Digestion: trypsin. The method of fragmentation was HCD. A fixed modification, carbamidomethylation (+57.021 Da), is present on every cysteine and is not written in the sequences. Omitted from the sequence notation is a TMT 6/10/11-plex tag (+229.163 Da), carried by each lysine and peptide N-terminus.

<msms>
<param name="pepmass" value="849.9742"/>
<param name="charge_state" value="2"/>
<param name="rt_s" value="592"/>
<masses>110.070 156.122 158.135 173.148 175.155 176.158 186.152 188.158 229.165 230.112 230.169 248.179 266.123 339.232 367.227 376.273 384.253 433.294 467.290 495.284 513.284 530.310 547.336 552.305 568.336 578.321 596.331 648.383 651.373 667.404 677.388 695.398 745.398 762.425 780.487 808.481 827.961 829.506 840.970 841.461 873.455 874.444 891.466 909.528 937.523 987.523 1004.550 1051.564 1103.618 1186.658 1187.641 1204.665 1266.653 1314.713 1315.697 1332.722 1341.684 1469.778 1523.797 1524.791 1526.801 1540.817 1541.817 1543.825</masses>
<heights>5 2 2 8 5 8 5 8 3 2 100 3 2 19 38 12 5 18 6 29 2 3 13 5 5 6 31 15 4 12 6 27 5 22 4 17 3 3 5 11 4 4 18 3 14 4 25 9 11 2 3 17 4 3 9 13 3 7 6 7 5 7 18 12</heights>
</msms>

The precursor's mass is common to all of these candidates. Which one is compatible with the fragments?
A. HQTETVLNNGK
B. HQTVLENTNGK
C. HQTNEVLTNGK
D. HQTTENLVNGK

B, that is, HQTVLENTNGK. b and y ions that find a matching peak: 10 for A, 18 for B, 12 for C and 10 for D.

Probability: 99%
Peak assignments: immonium H 110.07; int. QT 230.11; cleaved tag 230.17; a1 339.23; b1 367.23; y1 376.27; y2 433.29; a2 467.29; b2 495.28; y3-17 530.31; y3 547.34; a3 568.34; b3-18 578.32; b3 596.33; y4 648.38; a4 667.40; b4-18 677.39; b4 695.40; y5-17 745.40; y5 762.43; a5 780.49; b5 808.48; precursor-18^2+ 840.97; precursor-17^2+ 841.46; y6-18 873.46; y6-17 874.44; y6 891.47; a6 909.53; b6 937.52; y7-17 987.52; y7 1004.55; b7 1051.56; y8 1103.62; y9-18 1186.66; y9-17 1187.64; y9 1204.67; b9 1266.65; y10-18 1314.71; y10-17 1315.70; y10 1332.72